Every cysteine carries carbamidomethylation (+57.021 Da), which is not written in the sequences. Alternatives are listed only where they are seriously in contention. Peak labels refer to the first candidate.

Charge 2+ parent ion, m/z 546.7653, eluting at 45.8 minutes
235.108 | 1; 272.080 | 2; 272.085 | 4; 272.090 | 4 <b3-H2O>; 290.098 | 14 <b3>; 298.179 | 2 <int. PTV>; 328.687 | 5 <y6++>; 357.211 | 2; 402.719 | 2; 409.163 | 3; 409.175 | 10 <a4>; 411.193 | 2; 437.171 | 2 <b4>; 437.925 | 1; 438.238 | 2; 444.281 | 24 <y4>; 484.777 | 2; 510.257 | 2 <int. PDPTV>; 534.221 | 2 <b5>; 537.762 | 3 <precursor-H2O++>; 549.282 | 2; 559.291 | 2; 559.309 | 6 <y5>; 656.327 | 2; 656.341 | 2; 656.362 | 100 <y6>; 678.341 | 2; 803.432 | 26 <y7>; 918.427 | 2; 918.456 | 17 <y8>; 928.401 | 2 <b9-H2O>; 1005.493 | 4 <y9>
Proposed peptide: SSDFPDPTVK (prob. 99%)
Modified residues: none
Chemical formula: C48H73N11O18
Calculated mass: 1091.5135 Da
Mass error: +2.3 ppm
Share of listed intensity explained: 87%
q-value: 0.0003
Residues whose order the peaks leave open: P7-K10

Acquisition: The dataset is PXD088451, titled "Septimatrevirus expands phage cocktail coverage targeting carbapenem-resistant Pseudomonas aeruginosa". Septimatrevirus and Pbunavirus phages were isolated and characterized for host range against carbapenem-resistant Pseudomonas aeruginosa, cytotoxicity and cocktail stability. Proteomics was used to characterize a purified phage preparation (virion proteins); a single run is deposited. Proteins extracted in SDT buffer at 95°C, FASP digestion with trypsin, peptides extracted with formic acid/acetonitrile into PEG-preloaded vials; nanoLC (RSLC, 2-column, 108 min) DDA on timsTOF HT. Enzyme: trypsin. For these measurements the instrument was timsTOF HT.